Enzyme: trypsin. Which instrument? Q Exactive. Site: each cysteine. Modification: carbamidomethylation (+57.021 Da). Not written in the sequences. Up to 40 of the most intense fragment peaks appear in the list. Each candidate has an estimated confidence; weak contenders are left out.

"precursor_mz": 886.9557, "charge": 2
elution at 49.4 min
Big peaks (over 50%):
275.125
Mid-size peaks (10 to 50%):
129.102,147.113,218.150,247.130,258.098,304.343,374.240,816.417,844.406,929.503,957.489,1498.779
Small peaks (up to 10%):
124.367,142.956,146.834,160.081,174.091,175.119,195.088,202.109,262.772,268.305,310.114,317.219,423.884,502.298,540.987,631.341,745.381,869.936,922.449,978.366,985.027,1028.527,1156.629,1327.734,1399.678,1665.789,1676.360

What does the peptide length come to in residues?
The peptide has 17 residues.

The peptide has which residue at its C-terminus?
K = lysine.

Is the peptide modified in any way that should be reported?
None.

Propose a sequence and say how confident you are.
HHGDLGNIIANEQGVAK
ID confidence: very high

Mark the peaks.
  129.102 y(1)-H2O
  147.113 y(1)
  195.088 internal HG
  218.150 y(2)
  247.130 a(2)
  275.125 b(2)
  310.114 internal HGD
  317.219 y(3)
  374.240 y(4)
  502.298 y(5)
  631.341 y(6)
  745.381 y(7)
  816.417 y(8)
  844.406 b(8)
  929.503 y(9)
  957.489 b(9)
  1028.527 b(10)
  1156.629 y(11)
  1399.678 b(13)
  1498.779 y(15)

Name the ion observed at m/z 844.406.
It is b(8) at m/z 844.406: the first 8 residues (HHGDLGNI), charge 1+.

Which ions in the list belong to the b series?
b2, b8, b9, b10 and b13.

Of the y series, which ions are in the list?
y1, y2, y3, y4, y5, y6, y7, y8, y9, y11 and y15.

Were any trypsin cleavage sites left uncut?
Zero.